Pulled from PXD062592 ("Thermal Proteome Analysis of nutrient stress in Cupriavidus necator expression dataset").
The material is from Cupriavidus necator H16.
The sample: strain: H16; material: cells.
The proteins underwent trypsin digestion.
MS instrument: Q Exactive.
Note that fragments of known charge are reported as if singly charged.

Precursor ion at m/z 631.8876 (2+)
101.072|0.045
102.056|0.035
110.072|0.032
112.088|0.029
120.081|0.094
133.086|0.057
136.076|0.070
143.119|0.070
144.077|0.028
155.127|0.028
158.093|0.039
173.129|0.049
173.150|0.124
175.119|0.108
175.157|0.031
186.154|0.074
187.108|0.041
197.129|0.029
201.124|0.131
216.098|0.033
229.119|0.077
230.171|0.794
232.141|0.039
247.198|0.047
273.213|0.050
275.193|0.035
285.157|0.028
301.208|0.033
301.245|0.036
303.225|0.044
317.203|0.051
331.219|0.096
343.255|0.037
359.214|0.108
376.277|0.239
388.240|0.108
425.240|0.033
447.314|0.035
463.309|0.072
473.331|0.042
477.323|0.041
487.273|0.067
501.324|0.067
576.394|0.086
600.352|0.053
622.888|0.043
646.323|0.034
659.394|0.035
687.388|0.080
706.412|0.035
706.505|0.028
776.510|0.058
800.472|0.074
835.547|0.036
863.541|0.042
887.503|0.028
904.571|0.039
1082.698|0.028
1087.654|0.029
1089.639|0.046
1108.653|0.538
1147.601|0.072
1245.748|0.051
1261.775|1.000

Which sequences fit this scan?
(tmt)-EQSILSK(tmt)
How sure: probable

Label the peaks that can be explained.
101.072 = immonium Q, 102.056 = immonium E, 230.171 = whole tag, 331.219 = a1, 359.214 = b1, 376.277 = y1, 463.309 = y2, 487.273 = b2, 576.394 = y3, 622.888 = prec-H2O++, 659.394 = a4, 687.388 = b4, 776.510 = y5, 800.472 = b5, 887.503 = b6, 904.571 = y6

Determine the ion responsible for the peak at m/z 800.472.
The m/z 800.472 peak is b5, meaning the first 5 residues (EQSIL), charge 1+.

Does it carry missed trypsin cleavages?
No.

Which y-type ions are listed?
y1, y2, y3, y5 and y6.